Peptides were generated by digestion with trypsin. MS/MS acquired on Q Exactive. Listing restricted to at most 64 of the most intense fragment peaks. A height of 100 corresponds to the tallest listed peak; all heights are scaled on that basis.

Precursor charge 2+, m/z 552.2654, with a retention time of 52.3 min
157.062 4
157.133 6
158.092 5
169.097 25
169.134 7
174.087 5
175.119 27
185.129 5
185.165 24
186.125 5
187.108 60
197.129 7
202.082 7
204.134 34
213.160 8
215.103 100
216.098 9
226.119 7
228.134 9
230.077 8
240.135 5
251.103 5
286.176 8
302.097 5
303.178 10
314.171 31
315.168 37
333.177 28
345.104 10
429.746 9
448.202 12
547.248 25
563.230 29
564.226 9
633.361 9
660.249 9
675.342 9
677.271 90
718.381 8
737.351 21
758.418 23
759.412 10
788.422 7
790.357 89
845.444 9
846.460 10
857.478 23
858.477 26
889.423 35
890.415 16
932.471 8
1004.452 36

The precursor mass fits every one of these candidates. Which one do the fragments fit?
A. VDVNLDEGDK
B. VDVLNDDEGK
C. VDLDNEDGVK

Option B.

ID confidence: confident
Peak identities:
mz,ion
185.165,int(VL-CO)
186.125,y2-H2O+
187.108,a2+
202.082,int(ND-CO)
204.134,y2+
213.160,int(VL)
215.103,b2+
228.134,int(LN)
230.077,int(ND)
286.176,a3+
302.097,int(DEG)
314.171,b3+
315.168,y3-H2O+
333.177,y3+
345.104,int(NDD)
448.202,y4+
563.230,y5+
660.249,y6-NH3+
677.271,y6+
790.357,y7+
889.423,y8+
1004.452,y9+